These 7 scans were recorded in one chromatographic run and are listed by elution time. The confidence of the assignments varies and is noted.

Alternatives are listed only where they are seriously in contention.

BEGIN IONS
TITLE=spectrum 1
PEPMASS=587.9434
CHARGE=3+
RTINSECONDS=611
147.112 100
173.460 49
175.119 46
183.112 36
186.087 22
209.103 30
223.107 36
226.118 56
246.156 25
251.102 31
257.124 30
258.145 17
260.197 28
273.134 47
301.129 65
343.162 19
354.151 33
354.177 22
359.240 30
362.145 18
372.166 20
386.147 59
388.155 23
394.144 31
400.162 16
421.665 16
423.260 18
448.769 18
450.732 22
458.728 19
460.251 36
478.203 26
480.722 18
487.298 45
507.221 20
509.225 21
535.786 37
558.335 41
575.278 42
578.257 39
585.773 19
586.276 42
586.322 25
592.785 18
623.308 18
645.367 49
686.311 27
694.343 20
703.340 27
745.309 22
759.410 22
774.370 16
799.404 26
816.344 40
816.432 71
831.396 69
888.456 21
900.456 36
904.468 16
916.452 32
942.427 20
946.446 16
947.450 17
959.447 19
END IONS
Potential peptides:
- YSAGQAPQQGAQN(deam)GQQK (98%)
Elemental formula: C72H112N24O28
Share of listed intensity explained: 29%
Peak annotations:
147.112	y1
223.107	a2
251.102	b2
257.124	internal AGQ
258.145	y2-NH3
354.177	internal PQQ
460.251	y4
507.221	b5
575.278	y5
578.257	b6
592.785	y11 2+
686.311	y6-NH3
703.340	y6
774.370	y7
831.396	y8
942.427	y9-NH3
959.447	y9

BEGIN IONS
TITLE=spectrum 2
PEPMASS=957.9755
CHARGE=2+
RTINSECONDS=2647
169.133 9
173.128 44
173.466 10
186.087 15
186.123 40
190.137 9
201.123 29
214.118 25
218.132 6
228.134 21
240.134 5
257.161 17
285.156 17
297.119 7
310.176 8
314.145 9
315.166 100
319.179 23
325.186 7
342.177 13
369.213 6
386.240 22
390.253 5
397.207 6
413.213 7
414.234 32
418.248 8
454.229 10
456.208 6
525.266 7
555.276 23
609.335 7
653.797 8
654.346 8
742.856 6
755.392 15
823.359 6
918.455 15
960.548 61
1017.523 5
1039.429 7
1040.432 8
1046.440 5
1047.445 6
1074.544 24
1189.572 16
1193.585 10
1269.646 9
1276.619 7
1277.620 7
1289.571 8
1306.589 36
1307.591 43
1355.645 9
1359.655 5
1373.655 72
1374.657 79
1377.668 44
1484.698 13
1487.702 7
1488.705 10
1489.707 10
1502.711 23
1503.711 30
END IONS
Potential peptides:
- SINVQPSN(deam)GVYTVTGSYK (99%)
Elemental formula: C84H131N21O30
Share of listed intensity explained: 48%
Peak annotations:
173.128	a2
201.123	b2
310.176	y2
315.166	b3
325.186	internal VQP
342.177	internal NVQ
386.240	a4
397.207	y3
414.234	b4
454.229	y4
456.208	internal PSN(deam)GV
525.266	b5-NH3
555.276	y5
654.346	y6
755.392	y7
918.455	y8
1017.523	y9
1074.544	y10
1189.572	y11
1355.645	y13-H2O
1373.655	y13
1374.657	y13 iso1
1484.698	y14-NH3

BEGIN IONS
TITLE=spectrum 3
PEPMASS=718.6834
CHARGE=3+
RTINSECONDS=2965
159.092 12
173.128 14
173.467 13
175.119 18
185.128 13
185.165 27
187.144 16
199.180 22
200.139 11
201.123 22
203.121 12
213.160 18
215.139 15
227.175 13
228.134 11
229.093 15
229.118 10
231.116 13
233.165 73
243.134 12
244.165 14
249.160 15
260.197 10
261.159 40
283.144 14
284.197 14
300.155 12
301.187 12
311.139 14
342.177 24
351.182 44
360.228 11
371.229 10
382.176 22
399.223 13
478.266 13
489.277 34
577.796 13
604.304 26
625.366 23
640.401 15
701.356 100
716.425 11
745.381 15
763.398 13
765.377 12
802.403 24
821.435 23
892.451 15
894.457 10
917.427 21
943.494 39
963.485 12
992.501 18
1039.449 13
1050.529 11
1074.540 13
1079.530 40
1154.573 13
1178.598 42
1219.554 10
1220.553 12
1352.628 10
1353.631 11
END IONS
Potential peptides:
- LEKLGVFGDDYDTPDGTGVR (75%)
- LKELGVFGDDYDTPDGTGVR (10%)
Different peptides fit this precursor.
Peak annotations, assuming the first:
175.119	y1
215.139	a2
243.134	b2
342.177	y7-H2O 2+
351.182	y7 2+
371.229	b3
489.277	y5
604.304	y6
640.401	b6
701.356	y7
802.403	y8
917.427	y9
1074.540	b10
1352.628	b12
1353.631	b12 iso1

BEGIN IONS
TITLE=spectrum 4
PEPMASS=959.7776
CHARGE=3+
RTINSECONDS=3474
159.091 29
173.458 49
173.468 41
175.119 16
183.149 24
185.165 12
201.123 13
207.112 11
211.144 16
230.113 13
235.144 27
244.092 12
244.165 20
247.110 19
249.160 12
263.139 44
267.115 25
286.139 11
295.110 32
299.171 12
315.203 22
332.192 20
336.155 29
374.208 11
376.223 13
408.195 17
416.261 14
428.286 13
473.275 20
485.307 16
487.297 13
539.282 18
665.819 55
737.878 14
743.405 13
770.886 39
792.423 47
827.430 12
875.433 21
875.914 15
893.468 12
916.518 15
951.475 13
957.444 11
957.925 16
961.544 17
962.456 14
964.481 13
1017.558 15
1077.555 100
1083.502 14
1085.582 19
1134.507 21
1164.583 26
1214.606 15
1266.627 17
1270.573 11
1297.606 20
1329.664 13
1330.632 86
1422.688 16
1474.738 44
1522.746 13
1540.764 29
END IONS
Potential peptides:
- MYIANATGC(cam)SSIWGNSSPSTPYTVNKA (90%)
Elemental formula: C124H189N33O42S2
Share of listed intensity explained: 29%
Peptide ends: one end was not made by the enzyme
Peak annotations:
159.091	imm(W)
201.123	y2-NH3
230.113	internal ATG
267.115	a2
286.139	internal PST
295.110	b2
299.171	internal IAN
332.192	y3
408.195	b3
539.282	y10 2+
792.423	y7
893.468	y8
1077.555	y10
1134.507	y22-NH3 2+
1164.583	y11
1422.688	y14

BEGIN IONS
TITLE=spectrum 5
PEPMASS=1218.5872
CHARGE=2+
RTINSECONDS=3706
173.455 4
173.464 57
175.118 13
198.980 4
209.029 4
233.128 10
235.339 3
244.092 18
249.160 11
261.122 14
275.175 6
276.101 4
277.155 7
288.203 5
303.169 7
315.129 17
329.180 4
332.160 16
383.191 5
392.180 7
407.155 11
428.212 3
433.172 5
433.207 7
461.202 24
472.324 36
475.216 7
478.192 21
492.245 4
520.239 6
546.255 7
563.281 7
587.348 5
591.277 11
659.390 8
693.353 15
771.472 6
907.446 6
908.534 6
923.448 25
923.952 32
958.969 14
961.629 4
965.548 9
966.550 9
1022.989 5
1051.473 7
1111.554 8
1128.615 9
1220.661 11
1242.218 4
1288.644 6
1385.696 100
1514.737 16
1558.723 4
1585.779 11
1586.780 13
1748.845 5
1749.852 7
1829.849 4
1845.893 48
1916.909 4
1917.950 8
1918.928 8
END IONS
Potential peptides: not identified

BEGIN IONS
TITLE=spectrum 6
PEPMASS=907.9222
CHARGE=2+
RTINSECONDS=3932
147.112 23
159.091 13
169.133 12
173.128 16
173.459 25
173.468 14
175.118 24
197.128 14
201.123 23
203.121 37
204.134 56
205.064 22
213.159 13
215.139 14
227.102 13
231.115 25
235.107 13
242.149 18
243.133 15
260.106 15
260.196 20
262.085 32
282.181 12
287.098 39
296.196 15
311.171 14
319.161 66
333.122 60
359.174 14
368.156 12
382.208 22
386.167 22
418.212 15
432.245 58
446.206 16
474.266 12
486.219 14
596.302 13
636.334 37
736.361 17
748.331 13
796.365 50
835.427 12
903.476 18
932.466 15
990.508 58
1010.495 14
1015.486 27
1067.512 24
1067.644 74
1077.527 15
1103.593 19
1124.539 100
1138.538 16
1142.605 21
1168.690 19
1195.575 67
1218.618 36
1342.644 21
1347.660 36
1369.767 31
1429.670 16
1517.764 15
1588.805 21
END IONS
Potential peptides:
- VGGGDSFGAGLIYSC(cam)LQN (60%)
Peak annotations:
368.156	b5-H2O
386.167	b5
748.331	b9
1010.495	y8
1067.512	y9
1138.538	y10
1195.575	y11
1342.644	y12
1429.670	y13

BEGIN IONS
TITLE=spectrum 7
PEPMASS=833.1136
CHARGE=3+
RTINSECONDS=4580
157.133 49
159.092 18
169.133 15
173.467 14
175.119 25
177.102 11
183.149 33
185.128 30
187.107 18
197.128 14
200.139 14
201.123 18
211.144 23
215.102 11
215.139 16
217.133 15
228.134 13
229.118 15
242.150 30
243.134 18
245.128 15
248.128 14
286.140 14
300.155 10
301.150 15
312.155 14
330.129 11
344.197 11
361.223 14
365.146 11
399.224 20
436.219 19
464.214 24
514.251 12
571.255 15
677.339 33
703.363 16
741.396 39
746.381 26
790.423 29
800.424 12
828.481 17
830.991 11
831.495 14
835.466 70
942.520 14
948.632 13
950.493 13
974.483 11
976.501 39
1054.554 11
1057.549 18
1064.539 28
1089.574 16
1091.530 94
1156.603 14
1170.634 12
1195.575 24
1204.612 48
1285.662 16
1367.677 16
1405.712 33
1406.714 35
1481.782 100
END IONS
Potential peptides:
- ALGFDGVELLPVDLDNPVEDIKK with an M+1 precursor (90%)
Elemental formula: C113H182N26O37
Share of listed intensity explained: 28%
Peak annotations:
157.133	a2
185.128	b2
242.150	b3
286.140	internal GVE
312.155	internal PVD
399.224	internal GVEL
741.396	y13 2+
828.481	y7
942.520	y8
1054.554	y19 2+
1057.549	y9
1156.603	y21 2+
1170.634	y10
1285.662	y11
1481.782	y13

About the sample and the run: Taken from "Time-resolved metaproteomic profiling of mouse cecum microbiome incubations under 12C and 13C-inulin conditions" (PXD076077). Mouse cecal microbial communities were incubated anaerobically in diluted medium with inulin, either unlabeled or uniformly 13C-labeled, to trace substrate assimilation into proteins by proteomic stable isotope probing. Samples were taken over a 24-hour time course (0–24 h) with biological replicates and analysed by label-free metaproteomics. Proteins were proteolysed with trypsin. Instrument: Orbitrap Fusion; fragmentation: HCD.